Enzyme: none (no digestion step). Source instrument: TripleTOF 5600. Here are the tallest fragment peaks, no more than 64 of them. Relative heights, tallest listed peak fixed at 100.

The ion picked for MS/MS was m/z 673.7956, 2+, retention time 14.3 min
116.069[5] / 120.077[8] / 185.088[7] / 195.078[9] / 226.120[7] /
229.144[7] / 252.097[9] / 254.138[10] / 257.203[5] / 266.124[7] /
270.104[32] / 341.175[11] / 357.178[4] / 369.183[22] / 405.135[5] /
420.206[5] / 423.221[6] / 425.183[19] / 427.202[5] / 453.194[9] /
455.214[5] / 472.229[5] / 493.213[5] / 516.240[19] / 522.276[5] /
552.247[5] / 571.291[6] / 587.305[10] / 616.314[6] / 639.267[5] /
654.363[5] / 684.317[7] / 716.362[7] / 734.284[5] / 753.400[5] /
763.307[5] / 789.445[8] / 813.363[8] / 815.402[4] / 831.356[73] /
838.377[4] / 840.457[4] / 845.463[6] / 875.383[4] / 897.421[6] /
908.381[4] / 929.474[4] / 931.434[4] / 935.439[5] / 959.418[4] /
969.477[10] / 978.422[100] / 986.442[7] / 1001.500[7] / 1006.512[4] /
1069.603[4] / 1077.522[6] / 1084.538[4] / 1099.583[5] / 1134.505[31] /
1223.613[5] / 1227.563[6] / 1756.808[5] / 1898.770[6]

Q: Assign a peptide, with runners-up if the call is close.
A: DPGVFPRADEDE 0.98

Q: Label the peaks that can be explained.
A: 185.09 [a2] | 195.08 [b2-H2O] | 252.10 [b3-H2O] | 270.10 [b3] | 369.18 [b4] | 516.24 [b5] | 734.28 [y6] | 813.36 [y7-H2O] | 831.36 [y7] | 840.46 [b8] | 978.42 [y8] | 1077.52 [y9] | 1084.54 [b10] | 1134.51 [y10]

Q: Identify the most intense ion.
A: The peak at m/z 978.422 is the ion y8, which here means the last 8 residues (FPRADEDE), charge 1+.

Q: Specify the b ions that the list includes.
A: b3, b4, b5, b8 and b10.